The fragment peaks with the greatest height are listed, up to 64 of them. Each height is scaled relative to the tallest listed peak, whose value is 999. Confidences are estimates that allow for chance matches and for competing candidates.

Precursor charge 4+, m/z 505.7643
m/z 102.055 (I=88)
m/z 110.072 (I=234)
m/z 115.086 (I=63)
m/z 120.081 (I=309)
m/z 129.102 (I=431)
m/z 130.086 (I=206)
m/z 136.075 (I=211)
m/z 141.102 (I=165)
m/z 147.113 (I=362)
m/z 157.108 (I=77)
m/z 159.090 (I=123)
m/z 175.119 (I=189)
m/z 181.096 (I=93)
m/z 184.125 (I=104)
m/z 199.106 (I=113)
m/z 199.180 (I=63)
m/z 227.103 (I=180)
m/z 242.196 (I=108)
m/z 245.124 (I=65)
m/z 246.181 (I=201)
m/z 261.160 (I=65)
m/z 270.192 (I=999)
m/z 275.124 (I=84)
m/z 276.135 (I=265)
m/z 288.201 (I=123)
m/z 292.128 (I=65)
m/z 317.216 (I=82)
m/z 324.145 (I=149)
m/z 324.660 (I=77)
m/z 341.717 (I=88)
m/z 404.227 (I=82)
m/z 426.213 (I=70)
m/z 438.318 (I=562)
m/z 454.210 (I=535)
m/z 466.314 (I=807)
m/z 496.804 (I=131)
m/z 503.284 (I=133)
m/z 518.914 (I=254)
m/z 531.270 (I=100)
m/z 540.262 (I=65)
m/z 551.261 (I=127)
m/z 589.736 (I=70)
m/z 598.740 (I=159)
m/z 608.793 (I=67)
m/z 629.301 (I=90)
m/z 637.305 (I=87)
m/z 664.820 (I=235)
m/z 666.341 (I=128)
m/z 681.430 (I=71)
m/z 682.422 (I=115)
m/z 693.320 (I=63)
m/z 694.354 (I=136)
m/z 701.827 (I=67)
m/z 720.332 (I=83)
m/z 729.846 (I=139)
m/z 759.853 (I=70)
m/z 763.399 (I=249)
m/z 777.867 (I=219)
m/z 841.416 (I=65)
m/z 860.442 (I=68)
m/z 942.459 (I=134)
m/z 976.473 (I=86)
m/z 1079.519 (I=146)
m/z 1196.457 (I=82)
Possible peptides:
- RLPVPEAGSHEEETELVK, good
PTMs: none
Formula: C87H142N24O31
Calculated monoisotopic mass: 2019.0273 Da
Precursor error: +0.4 ppm
Share of listed intensity explained: 48%
Bond coverage: 7 of 17
Protein match: Torsin-1A-interacting protein 2 (Tor1aip2, Q8BYU6)
Taxon: Mus musculus
Order not shown by the fragments: R1-L2, P5-E6, G8-L16
Peak identities: 102.055 is E immonium, 110.072 is H immonium, 129.102 is y1-H2O, 130.086 is y1-NH3, 147.113 is y1, 175.119 is b3-H2O 2+, 184.125 is b3 2+, 242.196 is a2, 246.181 is y2, 270.192 is b2, 438.318 is a4, 466.314 is b4, 518.914 is y14 3+, 629.301 is y11 2+, 664.820 is y12 2+, 720.332 is y13-H2O 2+, 777.867 is y14 2+

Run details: Sampled organism(s): Mus musculus. Recorded for this sample: genotype: wild type; material: intestine; extract: integral membrane fraction (carbonate-extracted); time: adult. Digestion protease: trypsin.